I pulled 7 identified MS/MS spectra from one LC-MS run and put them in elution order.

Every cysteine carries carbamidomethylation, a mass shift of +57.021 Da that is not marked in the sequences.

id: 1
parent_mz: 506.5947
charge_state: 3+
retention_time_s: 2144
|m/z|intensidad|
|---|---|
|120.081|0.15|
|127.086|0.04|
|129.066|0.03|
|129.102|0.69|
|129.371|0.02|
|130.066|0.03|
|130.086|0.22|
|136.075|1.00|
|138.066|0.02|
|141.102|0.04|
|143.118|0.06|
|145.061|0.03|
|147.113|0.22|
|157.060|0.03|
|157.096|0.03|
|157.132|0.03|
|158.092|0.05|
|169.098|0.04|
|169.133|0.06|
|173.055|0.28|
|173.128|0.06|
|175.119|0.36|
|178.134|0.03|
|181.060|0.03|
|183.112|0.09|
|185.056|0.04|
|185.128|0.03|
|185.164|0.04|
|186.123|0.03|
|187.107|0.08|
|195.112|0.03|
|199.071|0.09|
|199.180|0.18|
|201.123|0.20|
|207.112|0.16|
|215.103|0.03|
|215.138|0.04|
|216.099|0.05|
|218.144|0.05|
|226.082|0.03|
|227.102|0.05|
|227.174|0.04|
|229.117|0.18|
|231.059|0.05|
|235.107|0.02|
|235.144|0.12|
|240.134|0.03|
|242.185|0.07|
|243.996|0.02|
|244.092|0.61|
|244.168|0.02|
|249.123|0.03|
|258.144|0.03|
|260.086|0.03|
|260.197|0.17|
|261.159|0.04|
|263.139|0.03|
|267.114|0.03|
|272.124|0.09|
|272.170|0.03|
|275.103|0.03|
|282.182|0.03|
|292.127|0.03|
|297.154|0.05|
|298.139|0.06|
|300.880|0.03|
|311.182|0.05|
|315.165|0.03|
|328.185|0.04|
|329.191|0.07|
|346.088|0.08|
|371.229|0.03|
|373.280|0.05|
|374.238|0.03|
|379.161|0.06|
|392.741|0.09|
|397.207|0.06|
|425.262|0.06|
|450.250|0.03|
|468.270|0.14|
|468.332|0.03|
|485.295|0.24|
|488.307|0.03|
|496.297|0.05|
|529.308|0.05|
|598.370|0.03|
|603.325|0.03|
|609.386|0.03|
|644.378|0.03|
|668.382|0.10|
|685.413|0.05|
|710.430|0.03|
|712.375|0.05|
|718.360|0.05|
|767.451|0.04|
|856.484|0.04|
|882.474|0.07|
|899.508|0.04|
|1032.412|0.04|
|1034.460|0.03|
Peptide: ILKENSDDDDILK
ID confidence: strong, 90%
Other candidates: none found
Modifications: none
Peak labels:
129.102  y1-H2O
130.086  y1-NH3
147.113  y1
199.180  a2
260.197  y2
242.185  y2-H2O
169.133  b3-H2O^2
718.360  y6
373.280  y3
227.174  b2
488.307  y4
1034.460  y9
Looks chimeric with: IDVSLPGRR (2+), giving y1 175.119, b2 229.117, b3 328.185, y4 485.295, y6 685.413, y8 899.508

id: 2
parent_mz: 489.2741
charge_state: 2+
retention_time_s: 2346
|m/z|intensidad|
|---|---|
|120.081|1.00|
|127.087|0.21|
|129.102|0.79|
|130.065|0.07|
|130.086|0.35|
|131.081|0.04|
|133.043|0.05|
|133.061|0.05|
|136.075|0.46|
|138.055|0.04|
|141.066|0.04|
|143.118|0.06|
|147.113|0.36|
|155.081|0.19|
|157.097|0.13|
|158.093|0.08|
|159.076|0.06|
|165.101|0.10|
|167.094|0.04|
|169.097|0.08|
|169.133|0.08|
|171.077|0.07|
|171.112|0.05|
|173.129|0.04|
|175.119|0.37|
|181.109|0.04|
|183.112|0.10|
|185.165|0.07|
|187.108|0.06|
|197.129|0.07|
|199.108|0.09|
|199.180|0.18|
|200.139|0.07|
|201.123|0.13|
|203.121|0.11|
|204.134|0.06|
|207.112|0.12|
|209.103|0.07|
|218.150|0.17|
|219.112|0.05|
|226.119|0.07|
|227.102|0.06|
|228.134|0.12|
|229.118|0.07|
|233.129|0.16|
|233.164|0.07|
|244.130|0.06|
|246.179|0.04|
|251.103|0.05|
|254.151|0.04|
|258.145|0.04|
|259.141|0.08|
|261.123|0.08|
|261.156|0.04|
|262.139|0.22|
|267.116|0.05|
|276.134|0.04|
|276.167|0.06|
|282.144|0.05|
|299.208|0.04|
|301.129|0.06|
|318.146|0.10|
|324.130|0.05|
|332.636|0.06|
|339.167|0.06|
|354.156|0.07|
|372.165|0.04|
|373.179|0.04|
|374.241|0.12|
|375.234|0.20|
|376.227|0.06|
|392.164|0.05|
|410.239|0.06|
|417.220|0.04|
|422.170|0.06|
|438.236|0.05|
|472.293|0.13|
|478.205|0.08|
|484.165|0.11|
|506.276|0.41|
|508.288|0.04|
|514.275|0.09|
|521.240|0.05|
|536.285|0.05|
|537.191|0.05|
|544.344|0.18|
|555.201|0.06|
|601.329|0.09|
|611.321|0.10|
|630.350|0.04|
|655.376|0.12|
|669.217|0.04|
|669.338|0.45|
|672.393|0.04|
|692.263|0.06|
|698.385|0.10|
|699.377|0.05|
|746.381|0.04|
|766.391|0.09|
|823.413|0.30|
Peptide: ASFQGIGVAK
ID confidence: very strong, 99%
Other candidates: none found
Modifications: none
Peak labels:
120.081  F immonium
129.102  y1-H2O
147.113  y1
130.086  y1-NH3
544.344  y6
218.150  y2
201.123  y2-NH3
228.134  int. GIG
374.241  y4
655.376  y7-NH3
200.139  y2-H2O
159.076  b2
410.239  y8^2
299.208  y3-H2O
141.066  b2-H2O
131.081  a2
Looks chimeric with: GVGPYMVTR (2+), giving b2 157.097, y1 175.119, y2 276.167, y3 375.234, y4 506.276, y5 669.338, y6 766.391, y7 823.413

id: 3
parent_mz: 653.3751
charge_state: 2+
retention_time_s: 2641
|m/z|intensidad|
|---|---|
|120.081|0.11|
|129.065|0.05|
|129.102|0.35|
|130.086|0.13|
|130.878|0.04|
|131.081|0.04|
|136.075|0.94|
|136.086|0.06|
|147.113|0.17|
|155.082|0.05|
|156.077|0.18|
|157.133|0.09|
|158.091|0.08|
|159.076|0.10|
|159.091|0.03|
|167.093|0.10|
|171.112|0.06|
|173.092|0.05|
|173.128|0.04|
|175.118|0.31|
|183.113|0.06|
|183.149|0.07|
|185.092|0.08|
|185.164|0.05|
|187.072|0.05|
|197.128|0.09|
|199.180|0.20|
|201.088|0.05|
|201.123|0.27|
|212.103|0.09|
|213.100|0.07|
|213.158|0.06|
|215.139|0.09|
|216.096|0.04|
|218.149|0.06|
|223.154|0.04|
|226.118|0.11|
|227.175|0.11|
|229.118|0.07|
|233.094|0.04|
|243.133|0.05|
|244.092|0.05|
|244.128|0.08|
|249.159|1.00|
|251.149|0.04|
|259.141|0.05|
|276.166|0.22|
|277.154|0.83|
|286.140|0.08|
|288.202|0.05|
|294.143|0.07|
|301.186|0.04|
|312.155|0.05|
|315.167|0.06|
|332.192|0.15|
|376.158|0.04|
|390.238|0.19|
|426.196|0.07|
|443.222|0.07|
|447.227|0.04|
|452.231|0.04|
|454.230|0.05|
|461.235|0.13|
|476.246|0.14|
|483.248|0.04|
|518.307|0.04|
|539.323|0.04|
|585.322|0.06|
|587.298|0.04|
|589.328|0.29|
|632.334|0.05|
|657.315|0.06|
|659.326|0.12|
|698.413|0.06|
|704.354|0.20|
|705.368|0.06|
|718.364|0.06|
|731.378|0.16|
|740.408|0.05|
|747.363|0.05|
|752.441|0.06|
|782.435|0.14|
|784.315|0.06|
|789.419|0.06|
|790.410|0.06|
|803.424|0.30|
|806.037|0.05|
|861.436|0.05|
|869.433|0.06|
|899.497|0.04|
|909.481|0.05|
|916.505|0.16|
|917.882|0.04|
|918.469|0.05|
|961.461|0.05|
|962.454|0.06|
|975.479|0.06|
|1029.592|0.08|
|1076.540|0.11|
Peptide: LYLIVDKENAK
ID confidence: very strong, 99%
Other candidates: none found
Modifications: none
Peak labels:
249.159  a2
136.075  Y immonium
277.154  b2
129.102  y1-H2O
803.424  y7
589.328  y5
201.123  y2-NH3
199.180  int. LI-CO
704.354  y6
390.238  b3
147.113  y1
916.505  y8
332.192  y3
130.086  y1-NH3
461.235  y4
227.175  int. LI
1029.592  y9
244.128  int. DK
443.222  y4-H2O
213.158  int. IV
315.167  y3-NH3
218.149  y2
185.164  int. IV-CO
259.141  b2-H2O
244.092  int. EN
216.096  int. EN-CO

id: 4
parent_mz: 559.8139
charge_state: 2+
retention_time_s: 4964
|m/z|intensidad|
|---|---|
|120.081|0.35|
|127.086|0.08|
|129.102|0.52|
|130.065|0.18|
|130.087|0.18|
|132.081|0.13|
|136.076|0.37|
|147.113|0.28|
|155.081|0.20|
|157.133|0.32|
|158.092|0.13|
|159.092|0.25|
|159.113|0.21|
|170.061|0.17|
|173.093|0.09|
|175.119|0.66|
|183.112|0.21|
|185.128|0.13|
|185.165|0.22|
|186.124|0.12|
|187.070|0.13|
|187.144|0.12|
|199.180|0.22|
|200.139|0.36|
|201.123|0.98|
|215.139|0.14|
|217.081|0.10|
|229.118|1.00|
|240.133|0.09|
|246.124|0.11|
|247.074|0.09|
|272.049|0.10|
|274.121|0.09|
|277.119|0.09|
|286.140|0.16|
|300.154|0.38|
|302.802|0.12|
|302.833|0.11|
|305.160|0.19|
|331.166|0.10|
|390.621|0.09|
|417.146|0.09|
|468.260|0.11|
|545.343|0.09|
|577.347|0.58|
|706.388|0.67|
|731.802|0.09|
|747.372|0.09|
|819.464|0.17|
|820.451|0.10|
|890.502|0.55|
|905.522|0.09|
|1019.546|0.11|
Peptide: VEAIEGVVFR
ID confidence: very strong, 99%
Other candidates: none found
Modifications: none
Peak labels:
229.118  b2
201.123  a2
706.388  y6
175.119  y1
577.347  y5
890.502  y8
300.154  b3
120.081  F immonium
157.133  int. AI-CO
305.160  y2-NH3
819.464  y7
286.140  int. EGV
187.070  int. EG
185.128  int. AI
158.092  y1-NH3
1019.546  y9

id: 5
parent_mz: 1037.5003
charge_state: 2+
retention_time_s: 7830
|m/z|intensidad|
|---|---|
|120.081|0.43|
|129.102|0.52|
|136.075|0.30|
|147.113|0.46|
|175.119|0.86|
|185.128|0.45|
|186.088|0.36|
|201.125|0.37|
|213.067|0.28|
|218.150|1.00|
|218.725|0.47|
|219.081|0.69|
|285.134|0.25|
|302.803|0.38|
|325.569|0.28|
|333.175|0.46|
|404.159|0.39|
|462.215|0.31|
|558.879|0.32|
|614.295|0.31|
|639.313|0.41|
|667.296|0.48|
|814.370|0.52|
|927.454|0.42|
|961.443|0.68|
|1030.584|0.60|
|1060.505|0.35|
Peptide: ALESEHFISVVGDDLEDAK
ID confidence: very strong, 99%
Other candidates: none found
Modifications: none
Peak labels:
218.150  y2
961.443  y9
129.102  y1-H2O
814.370  b7
667.296  b6
147.113  y1
333.175  y3
185.128  b2
120.081  F immonium
927.454  b8
201.125  y2-NH3
1060.505  y10
462.215  y4
285.134  int. HF

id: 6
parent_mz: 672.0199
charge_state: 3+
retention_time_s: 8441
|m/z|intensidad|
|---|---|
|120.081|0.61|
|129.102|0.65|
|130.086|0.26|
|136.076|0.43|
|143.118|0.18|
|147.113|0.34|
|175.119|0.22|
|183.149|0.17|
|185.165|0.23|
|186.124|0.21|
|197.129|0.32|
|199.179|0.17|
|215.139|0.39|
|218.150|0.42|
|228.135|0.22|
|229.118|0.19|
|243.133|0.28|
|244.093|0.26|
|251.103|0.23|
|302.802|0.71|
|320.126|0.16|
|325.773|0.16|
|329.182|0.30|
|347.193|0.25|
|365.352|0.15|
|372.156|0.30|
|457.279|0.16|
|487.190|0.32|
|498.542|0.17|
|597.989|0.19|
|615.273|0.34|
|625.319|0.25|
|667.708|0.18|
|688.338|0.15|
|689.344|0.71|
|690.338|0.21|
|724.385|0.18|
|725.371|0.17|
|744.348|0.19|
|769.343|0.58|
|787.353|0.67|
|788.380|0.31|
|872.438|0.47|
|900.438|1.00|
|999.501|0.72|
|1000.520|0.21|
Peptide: DRVEDATLVLNVGDAVEAK
ID confidence: strong, 90%
Other candidates: none found
Modifications: none
Peak labels:
900.438  b8
999.501  b9
689.344  y7
787.353  b7
129.102  y1-H2O
769.343  b7-H2O
218.150  y2
147.113  y1
615.273  b5
329.182  y3-H2O
244.093  int. GDA
130.086  y1-NH3
347.193  y3

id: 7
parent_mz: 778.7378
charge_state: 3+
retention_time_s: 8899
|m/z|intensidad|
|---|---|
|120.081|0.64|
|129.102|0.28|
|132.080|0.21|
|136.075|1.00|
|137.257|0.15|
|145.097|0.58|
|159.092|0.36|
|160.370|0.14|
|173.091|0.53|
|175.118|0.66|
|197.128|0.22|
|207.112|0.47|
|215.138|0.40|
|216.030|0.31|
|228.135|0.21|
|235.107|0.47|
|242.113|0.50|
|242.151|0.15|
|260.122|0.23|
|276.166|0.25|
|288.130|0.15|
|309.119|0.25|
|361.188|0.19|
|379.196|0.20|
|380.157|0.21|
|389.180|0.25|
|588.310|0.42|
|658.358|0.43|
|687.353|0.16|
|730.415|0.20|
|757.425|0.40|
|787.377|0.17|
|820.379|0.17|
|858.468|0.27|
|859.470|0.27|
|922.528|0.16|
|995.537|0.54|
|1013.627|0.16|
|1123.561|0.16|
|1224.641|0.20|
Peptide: TASFLYALGWTQHTVGAQNIR
ID confidence: strong, 90%
Other candidates: none found
Modifications: none
Peak labels:
136.075  Y immonium
175.118  y1
120.081  F immonium
145.097  a2
995.537  y9
173.091  b2
242.113  b3-H2O
207.112  int. SF-CO
235.107  int. SF
658.358  y6
757.425  y7
159.092  W immonium
859.470  y8+i
858.468  y8
389.180  b4-H2O
260.122  b3
228.135  int. NI
1224.641  y11
288.130  int. WT

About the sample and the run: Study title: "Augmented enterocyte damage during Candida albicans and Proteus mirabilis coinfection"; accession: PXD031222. The study's record names Candida albicans and Proteus mirabilis HI4320. The sample: strain: HI4320; medium: KBM cell culture medium; treatment: none (unconditioned medium); time: 5 h. Digestion was done with trypsin. Instrument = Q Exactive HF.